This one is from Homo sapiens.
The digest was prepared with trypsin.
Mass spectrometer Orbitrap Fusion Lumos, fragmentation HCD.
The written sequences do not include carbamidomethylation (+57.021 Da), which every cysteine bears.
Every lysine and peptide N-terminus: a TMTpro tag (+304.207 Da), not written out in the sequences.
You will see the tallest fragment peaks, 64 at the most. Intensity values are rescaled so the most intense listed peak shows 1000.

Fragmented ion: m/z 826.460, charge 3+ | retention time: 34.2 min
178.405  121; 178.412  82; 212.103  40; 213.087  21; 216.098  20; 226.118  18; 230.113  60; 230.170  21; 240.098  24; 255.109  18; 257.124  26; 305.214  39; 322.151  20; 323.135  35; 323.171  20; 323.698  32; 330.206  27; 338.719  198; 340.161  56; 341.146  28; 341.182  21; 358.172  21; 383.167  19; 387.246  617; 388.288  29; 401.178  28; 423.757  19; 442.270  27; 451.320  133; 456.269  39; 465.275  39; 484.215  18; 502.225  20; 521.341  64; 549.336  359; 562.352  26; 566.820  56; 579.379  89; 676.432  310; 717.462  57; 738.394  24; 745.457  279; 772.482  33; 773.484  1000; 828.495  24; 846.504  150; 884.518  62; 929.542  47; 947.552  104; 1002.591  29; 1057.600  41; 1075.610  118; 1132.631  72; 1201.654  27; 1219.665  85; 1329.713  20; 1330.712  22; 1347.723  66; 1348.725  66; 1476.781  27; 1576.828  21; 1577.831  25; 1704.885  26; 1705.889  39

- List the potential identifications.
  PFPVTTQGSQQTQPPQK
Chance of being right: 99%

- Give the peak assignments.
  773.484 [y4+]; 387.246 [y4++]; 549.336 [b2+]; 676.432 [y3+]; 745.457 [b4+]; 338.719 [y3++]; 846.504 [b5+]; 451.320 [y1+]; 1075.610 [b7+]; 947.552 [b6+]; 579.379 [y2+]; 1219.665 [b9+]; 1132.631 [b8+]; 1348.725 [b10+ iso1]; 1347.723 [b10+]; 521.341 [a2+]; 884.518 [y5-NH3+]; 230.113 [int TQ]; 717.462 [a4+]; 340.161 [int QQT-H2O]; 929.542 [b6-H2O+]; 1057.600 [b7-H2O+]; 212.103 [int TQ-H2O]; 1705.889 [b13+ iso1]; 305.214 [intact tag]; 1002.591 [y6+]; 401.178 [int QGSQ]; 330.206 [y3-NH3++]; 1201.654 [b9-H2O+]; 562.352 [y2-NH3+]; 1704.885 [b13+]; 257.124 [int QQ]; 1577.831 [b12+ iso1]; 828.495 [b5-H2O+]; 1330.712 [b10-H2O+ iso1]; 358.172 [int QQT]; 1576.828 [b12+]; 323.171 [int QPP]; 1329.713 [b10-H2O+]; 216.098 [int SQ]; 226.118 [int QP]

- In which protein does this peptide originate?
  Poly(A) polymerase alpha (PAPOLA, P51003), residues 2 to 18.

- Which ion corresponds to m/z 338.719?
  The peak at m/z 338.719 is assigned to y3++, which represents the last 3 residues (PQK), charge 2+.

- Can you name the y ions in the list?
  y1, y2, y3, y4 and y6.